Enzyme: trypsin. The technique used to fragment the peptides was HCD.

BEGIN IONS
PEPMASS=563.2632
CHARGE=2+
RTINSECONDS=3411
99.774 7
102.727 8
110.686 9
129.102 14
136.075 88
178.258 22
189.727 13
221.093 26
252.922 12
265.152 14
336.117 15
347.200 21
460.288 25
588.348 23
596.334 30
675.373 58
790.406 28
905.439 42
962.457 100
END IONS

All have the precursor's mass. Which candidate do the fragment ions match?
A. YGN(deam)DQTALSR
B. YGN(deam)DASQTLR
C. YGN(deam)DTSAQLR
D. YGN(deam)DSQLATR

Answer: D
Ion types: b and y; matched: 6 for A, 6 for B, 6 for C and 9 for D.

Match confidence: almost certain
Explained peaks:
| m/z | ion |
|---|---|
| 962.457 | y9 |
| 136.075 | immonium Y |
| 675.373 | y6 |
| 905.439 | y8 |
| 790.406 | y7 |
| 221.093 | b2 |
| 460.288 | y4 |
| 588.348 | y5 |
| 347.200 | y3 |
| 336.117 | b3 |